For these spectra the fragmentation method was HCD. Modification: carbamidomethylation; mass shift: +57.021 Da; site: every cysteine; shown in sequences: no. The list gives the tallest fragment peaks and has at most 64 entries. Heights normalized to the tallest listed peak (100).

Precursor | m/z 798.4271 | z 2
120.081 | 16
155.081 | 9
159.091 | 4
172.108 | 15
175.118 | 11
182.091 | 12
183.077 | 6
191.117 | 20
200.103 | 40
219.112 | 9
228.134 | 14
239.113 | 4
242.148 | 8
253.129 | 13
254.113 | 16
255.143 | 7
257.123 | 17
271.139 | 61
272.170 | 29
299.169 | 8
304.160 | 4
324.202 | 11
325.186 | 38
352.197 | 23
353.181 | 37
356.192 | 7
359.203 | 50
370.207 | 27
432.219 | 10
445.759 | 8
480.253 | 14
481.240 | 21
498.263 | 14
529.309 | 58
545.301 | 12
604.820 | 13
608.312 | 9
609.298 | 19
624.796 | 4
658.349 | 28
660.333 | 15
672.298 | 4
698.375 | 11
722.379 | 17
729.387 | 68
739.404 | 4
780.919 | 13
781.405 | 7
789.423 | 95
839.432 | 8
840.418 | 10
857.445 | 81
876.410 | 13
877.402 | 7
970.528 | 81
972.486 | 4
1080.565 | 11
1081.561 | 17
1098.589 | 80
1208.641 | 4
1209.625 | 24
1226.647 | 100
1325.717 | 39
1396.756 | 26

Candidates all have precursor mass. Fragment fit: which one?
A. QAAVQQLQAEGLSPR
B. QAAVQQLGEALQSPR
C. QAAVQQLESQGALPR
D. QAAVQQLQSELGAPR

Choice A, QAAVQQLQAEGLSPR.

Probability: 0.99
Fragment matches: y11 (1226.647); parent-H2O++ (789.423); y9 (970.528); y8 (857.445); y10 (1098.589); y7 (729.387); b3 (271.139); y5 (529.309); y3 (359.203); b2 (200.103); y12 (1325.717); b4-NH3 (353.181); y2 (272.170); y6 (658.349); b4 (370.207); y13 (1396.756); y11-NH3 (1209.625); b4-H2O (352.197); b5-NH3 (481.240); b6-NH3 (609.298); b7-NH3 (722.379); internal QQ (257.123); y10-NH3 (1081.561); b3-NH3 (254.113); a2 (172.108); b5-H2O (480.253); b5 (498.263); internal VQ (228.134); b3-H2O (253.129); y11-H2O++ (604.820); b2-H2O (182.091); y1 (175.118); y8-NH3 (840.418); b6-H2O (608.312); internal AVQ (299.169); internal QL (242.148); y8-H2O (839.432); y7-H2O++ (356.192); y2-NH3 (255.143); b2-NH3 (183.077); y11-H2O (1208.641); b7 (739.404)